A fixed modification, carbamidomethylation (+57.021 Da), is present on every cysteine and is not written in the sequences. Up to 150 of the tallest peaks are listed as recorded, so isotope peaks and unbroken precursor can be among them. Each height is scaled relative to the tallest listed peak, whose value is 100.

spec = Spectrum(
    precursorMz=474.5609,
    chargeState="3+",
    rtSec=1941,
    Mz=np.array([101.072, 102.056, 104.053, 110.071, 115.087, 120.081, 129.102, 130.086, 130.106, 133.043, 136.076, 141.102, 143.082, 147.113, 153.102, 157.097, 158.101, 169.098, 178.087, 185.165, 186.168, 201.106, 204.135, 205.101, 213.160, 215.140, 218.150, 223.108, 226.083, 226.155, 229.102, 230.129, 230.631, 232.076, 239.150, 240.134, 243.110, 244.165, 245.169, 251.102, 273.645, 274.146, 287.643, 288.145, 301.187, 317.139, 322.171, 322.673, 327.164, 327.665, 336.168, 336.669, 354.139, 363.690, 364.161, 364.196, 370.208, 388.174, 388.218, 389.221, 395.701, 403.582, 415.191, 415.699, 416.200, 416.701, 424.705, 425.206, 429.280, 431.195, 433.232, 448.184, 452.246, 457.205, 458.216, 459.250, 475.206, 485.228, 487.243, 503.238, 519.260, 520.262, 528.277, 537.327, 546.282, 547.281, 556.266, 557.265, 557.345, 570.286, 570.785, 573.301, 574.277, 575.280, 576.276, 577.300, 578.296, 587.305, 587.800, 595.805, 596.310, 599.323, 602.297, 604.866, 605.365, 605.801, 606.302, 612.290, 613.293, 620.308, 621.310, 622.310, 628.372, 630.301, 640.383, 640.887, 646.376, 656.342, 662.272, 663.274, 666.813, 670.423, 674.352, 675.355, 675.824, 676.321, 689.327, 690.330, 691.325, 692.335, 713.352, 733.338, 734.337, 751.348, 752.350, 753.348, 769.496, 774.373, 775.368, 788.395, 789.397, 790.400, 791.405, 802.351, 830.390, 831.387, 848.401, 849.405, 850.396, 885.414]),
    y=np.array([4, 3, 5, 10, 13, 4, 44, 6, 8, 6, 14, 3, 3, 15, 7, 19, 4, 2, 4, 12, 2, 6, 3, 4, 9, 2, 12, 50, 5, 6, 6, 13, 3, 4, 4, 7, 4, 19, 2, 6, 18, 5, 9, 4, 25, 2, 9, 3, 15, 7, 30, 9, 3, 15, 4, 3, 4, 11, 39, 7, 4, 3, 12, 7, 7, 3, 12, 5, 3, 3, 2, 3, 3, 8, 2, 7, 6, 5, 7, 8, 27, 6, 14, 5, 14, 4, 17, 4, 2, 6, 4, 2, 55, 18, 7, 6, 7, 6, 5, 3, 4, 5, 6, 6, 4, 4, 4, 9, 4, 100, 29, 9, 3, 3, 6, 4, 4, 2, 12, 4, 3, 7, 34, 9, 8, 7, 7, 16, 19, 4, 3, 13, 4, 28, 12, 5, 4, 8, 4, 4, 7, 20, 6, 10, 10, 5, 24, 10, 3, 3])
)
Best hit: ACRVSPMTMSGPK - firm
Modified residues: only the fixed ones; Mass error: -1.2 ppm; Cleavages seen: 12 of 12; Protein: AT-rich interactive domain-containing protein 5B (ARID5B, Q14865); Protein positions: 954-966; Taxon: Homo sapiens; Measured neutral mass: 1420.661 Da; Order not shown by the fragments: none
Peak labels:
m/z 147.113: y_1
m/z 244.165: y_2
m/z 301.187: y_3
m/z 388.218: y_4
m/z 519.260: y_5
m/z 620.308: y_6
m/z 751.348: y_7
m/z 848.401: y_8
m/z 424.705: y_8++
m/z 595.805: y_11++
m/z 675.824: y_12++
m/z 232.076: b_2
m/z 388.174: b_3
m/z 487.243: b_4
m/z 574.277: b_5
m/z 287.643: b_5++
m/z 336.168: b_6++
m/z 129.102: y_1-H2O
m/z 130.086: y_1-NH3
m/z 226.155: y_2-H2O
m/z 370.208: y_4-H2O
m/z 602.297: y_6-H2O
m/z 733.338: y_7-H2O
m/z 830.390: y_8-H2O
m/z 415.699: y_8-H2O++
m/z 666.813: y_12-H2O++
m/z 556.266: b_5-H2O
m/z 327.164: b_6-H2O++
m/z 885.414: b_8-H2O
m/z 459.250: a_4
m/z 546.282: a_5
m/z 201.106: PM-CO internal
m/z 229.102: PM internal
m/z 317.139: CR internal
m/z 503.238: CRVS internal
m/z 104.053: Imm-M
m/z 133.043: Imm-C(cam)
m/z 130.106: y_1-H2O isotope
m/z 245.169: y_2 isotope
m/z 288.145: b_5++ isotope
m/z 327.665: b_6-H2O++ isotope
m/z 336.669: b_6++ isotope
m/z 389.221: y_4 isotope
m/z 416.200: y_8-H2O++ isotope
m/z 416.701: y_8-H2O++ 2nd isotope
m/z 425.206: y_8++ isotope
m/z 520.262: y_5 isotope
m/z 547.281: a_5 isotope
m/z 557.265: b_5-H2O isotope
m/z 575.280: b_5 isotope
m/z 596.310: y_11++ isotope
m/z 621.310: y_6 isotope
m/z 622.310: y_6 2nd isotope
m/z 676.321: y_12++ isotope
m/z 734.337: y_7-H2O isotope
m/z 752.350: y_7 isotope
m/z 753.348: y_7 2nd isotope
m/z 831.387: y_8-H2O isotope
m/z 849.405: y_8 isotope

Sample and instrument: The sample was taken from Homo sapiens. Recorded for this sample: strain: U2OS; treatment: hydroxyurea; time: 2 h; extract: His10-SUMO-2 conjugate purification (denaturing). The sample was digested using trypsin. Which fragmentation method? HCD.